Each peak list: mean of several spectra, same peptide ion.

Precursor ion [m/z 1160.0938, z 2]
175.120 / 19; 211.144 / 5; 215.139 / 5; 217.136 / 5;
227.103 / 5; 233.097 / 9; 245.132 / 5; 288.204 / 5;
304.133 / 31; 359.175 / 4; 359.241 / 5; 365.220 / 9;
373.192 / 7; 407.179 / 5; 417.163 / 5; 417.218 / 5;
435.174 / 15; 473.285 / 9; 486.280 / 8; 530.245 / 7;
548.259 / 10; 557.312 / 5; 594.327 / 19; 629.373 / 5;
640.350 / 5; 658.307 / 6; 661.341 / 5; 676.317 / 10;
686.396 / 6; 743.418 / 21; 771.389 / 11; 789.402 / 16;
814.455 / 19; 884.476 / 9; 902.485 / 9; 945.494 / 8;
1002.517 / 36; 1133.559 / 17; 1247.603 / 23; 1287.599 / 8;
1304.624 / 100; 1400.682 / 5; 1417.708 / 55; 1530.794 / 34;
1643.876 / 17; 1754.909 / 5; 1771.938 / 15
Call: TMAMIQLLLGNMGMAGGGVNALR (prob. 0.99)
Formula: C97H171N29O28S4
Theoretical neutral mass: 2318.1731 Da
Residues the ladder does not order: T1-M2, G18-V19
Annotation: y1 (175.120) | int. MI-CO (217.136) | b2 (233.097) | int. MI (245.132) | y2 (288.204) | b3 (304.133) | y3 (359.241) | int. MIQ (373.192) | a4 (407.179) | b4-H2O (417.163) | b4 (435.174) | y4 (473.285) | int. MIQL (486.280) | b5-H2O (530.245) | b5 (548.259) | y6 (629.373) | b6-H2O (658.307) | b6 (676.317) | y7 (686.396) | y8 (743.418) | b7-H2O (771.389) | b7 (789.402) | y9 (814.455) | b8-H2O (884.476) | b8 (902.485) | y10 (945.494) | y11 (1002.517) | y12 (1133.559) | y13 (1247.603) | y14-NH3 (1287.599) | y14 (1304.624) | y15-NH3 (1400.682) | y15 (1417.708) | y16 (1530.794) | y17 (1643.876) | y18-NH3 (1754.909) | y18 (1771.938)

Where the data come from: Taxonomy: Escherichia coli. How were the ions fragmented? By HCD.